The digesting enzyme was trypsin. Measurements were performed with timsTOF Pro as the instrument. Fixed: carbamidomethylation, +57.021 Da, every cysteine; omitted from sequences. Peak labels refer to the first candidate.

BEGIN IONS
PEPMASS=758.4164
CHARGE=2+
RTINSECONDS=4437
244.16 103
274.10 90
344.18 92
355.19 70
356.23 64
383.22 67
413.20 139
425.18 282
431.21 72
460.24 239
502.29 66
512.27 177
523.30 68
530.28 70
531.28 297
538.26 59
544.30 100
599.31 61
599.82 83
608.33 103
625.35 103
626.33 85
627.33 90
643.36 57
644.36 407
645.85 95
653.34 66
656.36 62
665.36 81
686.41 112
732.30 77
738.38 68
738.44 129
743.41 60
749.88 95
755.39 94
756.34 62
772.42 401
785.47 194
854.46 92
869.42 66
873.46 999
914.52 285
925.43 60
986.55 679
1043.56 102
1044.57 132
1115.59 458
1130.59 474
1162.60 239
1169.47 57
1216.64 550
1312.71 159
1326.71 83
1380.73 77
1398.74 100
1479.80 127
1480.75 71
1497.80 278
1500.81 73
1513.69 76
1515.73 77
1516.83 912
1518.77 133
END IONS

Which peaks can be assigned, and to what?
244.16 = y_2 | 355.19 = y_3-H2O | 431.21 = int(DLTT) | 460.24 = y_4 | 502.29 = a_5 | 512.27 = b_5-H2O | 530.28 = b_5 | 531.28 = y_5 | 544.30 = y_10(2+) | 625.35 = b_6-H2O | 627.33 = y_6-NH3 | 643.36 = b_6 | 644.36 = y_6 | 755.39 = y_7-NH3 | 772.42 = y_7 | 854.46 = b_8-H2O | 873.46 = y_8 | 986.55 = y_9 | 1398.74 = y_13-H2O

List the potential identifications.
- VDLTTLTQLASEPK | 0.99

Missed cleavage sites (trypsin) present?
There are none.

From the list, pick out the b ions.
b5 and b6.